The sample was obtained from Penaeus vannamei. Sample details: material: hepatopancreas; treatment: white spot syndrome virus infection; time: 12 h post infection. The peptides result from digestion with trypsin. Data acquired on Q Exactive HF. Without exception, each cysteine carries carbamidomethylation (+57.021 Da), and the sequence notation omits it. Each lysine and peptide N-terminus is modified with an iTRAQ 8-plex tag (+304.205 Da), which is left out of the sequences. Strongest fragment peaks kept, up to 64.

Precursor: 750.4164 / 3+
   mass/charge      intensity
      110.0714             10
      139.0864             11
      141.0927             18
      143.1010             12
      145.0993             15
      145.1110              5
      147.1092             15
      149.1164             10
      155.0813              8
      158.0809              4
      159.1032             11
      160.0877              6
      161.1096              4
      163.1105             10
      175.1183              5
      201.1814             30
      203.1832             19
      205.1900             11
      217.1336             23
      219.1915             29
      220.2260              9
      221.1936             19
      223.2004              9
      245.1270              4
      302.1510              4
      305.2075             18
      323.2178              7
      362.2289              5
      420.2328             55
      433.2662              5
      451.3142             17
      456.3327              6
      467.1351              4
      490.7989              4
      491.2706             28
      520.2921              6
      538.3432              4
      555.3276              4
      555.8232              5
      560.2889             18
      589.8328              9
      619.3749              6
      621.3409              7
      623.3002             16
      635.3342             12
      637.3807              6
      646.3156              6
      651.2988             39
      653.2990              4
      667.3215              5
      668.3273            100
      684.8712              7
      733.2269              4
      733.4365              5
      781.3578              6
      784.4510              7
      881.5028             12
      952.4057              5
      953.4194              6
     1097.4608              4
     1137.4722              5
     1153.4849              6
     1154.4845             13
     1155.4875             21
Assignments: {"451.3142": "y1", "635.3342": "b5++", "881.5028": "y5", "784.4510": "y4", "684.8712": "b6++", "619.3749": "y3-H2O", "637.3807": "y3", "555.3276": "b4++", "490.7989": "b3++"}
Peptide call: KNEECVPFGEK (0.90)
Theoretical neutral mass: 2248.2290 Da; Bonds covered: 7 of 10; Protein: Dyslexia-associated protein KIAA0319-like protein (C7M84_008916, A0A423T8B8); Taxon: Penaeus vannamei; Precursor neutral mass: 2248.227 Da